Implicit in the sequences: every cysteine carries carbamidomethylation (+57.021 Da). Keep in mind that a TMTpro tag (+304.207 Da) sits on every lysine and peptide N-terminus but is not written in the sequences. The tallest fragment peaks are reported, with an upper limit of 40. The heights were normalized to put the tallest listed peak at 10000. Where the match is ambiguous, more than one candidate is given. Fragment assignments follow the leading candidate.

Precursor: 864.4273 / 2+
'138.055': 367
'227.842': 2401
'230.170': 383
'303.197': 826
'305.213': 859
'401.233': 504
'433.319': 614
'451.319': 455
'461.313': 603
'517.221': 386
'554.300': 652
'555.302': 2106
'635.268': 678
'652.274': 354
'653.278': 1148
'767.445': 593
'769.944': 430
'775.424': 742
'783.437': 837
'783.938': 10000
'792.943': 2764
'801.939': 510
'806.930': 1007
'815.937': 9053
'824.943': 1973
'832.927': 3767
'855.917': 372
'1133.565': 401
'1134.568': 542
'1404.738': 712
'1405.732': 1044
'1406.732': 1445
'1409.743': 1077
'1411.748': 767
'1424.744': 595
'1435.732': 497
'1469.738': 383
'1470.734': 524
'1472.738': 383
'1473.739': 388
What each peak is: intact tag 305.213 | a1 433.319 | b1 461.313 | y1 451.319 | parent-NH3^2 855.917
Candidate sequences:
1) RM[+15.9949]S[+79.9663]VNCEK 90%
Chemical formula: C55[13C]14H121N16[15N]4O24PS2
Explained intensity: 5%
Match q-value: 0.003
Organism: Homo sapiens
Measured neutral mass: 1726.840 Da

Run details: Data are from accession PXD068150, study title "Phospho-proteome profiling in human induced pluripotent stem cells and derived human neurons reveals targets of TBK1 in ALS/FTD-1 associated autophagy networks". Sampled organism(s): Homo sapiens. The study identifies TBK1 phosphorylation targets linked to ALS/FTD by comparing isogenic induced pluripotent stem cell lines with different TBK1 genotypes, both as proliferating stem cells and as induced excitatory neurons. Samples were multiplexed with TMTpro 18-plex labels and analysed by phosphoproteomics normalised to protein abundance. Conditions of this sample: method: TMTpro 18-plex, Orbitrap HCD MS2. Protein digestion was performed with trypsin. The peptide ions were fragmented by HCD.